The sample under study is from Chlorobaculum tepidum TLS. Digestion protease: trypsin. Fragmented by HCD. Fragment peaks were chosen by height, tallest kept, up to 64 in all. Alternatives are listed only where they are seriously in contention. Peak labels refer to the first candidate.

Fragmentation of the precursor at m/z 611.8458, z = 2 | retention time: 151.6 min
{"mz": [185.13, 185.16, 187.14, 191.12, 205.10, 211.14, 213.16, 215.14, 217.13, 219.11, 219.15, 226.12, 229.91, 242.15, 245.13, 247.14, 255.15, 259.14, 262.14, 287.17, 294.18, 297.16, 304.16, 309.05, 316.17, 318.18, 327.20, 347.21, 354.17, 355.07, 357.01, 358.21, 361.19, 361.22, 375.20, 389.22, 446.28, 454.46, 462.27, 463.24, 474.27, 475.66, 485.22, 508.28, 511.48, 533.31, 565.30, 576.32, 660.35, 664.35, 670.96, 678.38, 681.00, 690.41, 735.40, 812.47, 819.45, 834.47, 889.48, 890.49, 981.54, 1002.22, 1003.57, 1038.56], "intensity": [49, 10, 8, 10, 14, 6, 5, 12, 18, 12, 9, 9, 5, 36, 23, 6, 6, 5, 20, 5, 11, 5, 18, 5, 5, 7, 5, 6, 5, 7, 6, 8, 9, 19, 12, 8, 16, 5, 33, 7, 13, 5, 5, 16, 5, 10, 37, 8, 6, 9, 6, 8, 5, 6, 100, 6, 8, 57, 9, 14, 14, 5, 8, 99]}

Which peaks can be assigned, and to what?
185.13 → b2
205.10 → internal GF
219.15 → internal FV-CO
242.15 → b3
247.14 → internal FV
262.14 → y2
304.16 → internal GFV
318.18 → internal IGF
327.20 → internal VGLG
361.19 → internal GFVG
361.22 → a4
375.20 → internal GLGF
389.22 → b4
508.28 → y4
565.30 → y5
678.38 → y6
735.40 → y7
834.47 → y8
981.54 → y9
1038.56 → y10

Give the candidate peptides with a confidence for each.
1) AIGFVGLGFVDK (99%)

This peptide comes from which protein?
Phosphate-binding protein (CT0895, Q8KDZ9), residues 195 to 206.